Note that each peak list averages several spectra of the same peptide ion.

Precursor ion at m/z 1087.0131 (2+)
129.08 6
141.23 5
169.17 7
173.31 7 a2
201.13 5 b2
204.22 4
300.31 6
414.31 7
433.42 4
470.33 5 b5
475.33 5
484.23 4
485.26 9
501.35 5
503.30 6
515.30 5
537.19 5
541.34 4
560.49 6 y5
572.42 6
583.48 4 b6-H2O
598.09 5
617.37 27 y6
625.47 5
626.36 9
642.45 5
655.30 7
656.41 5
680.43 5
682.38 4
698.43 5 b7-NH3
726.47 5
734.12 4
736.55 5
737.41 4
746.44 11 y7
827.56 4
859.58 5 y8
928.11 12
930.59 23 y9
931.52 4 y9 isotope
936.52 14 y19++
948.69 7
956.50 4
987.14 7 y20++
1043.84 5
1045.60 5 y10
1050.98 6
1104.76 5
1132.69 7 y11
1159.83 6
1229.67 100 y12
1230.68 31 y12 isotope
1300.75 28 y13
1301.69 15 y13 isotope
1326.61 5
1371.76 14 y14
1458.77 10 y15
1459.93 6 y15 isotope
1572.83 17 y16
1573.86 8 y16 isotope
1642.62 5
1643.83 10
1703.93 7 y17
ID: TVTPAMNSAAPSDALEGPNSSR - 99%
Modified residues: none
Monoisotopic mass: 2172.0117 Da
Residues whose order the peaks leave open: T1-V2, P4-A5, P18-R22

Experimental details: The sample analysed here came from Zea mays. How were the ions fragmented? By HCD. MS2 resolution: low (0.5 m/z tolerance).